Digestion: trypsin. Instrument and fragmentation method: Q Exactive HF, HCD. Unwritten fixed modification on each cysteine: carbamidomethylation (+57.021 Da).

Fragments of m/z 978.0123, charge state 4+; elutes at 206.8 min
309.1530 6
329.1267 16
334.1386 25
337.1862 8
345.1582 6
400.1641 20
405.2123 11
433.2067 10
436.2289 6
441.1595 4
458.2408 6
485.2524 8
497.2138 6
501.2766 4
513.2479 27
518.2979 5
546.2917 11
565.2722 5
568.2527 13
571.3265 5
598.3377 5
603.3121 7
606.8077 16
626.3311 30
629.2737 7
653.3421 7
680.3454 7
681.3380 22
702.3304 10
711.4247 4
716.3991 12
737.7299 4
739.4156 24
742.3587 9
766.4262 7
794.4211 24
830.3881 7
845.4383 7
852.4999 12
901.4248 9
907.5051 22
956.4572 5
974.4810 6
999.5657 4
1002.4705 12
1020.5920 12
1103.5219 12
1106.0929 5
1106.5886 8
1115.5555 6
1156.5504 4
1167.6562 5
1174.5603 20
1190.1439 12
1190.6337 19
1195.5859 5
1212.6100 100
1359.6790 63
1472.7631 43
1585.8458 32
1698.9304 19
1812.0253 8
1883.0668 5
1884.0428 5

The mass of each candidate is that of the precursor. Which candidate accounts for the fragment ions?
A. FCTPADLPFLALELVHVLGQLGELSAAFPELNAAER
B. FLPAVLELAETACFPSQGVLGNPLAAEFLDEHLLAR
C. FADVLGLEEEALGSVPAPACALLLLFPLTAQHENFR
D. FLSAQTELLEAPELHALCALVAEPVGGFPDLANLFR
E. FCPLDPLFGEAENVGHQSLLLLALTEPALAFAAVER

C, sequence FADVLGLEEEALGSVPAPACALLLLFPLTAQHENFR.

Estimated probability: 99%
Identified fragments: int. PAC = 329.1267, b3 = 334.1386, int. PAPA = 337.1862, int. CAL = 345.1582, int. APAC = 400.1641, a4 = 405.2123, b4 = 433.2067, y3 = 436.2289, int. CALL = 458.2408, int. PAPAC = 497.2138, int. PACAL = 513.2479, a5 = 518.2979, b5 = 546.2917, y4 = 565.2722, int. PAPACA = 568.2527, b6 = 603.3121, y10++ = 606.8077, int. PACALL = 626.3311, y11++ = 680.3454, y5 = 702.3304, b7 = 716.3991, y19+++ = 737.7299, y6 = 830.3881, b8 = 845.4383, y7 = 901.4248, b9 = 974.4810, y8 = 1002.4705, b10 = 1103.5219, y19++ = 1106.0929, y19++ isotope = 1106.5886, y9 = 1115.5555, b11-H2O = 1156.5504, b11 = 1174.5603, y21++ = 1190.1439, y10-NH3 = 1195.5859, y10 = 1212.6100, y11 = 1359.6790, y12 = 1472.7631, y13 = 1585.8458, y14 = 1698.9304, y15 = 1812.0253, y16 = 1883.0668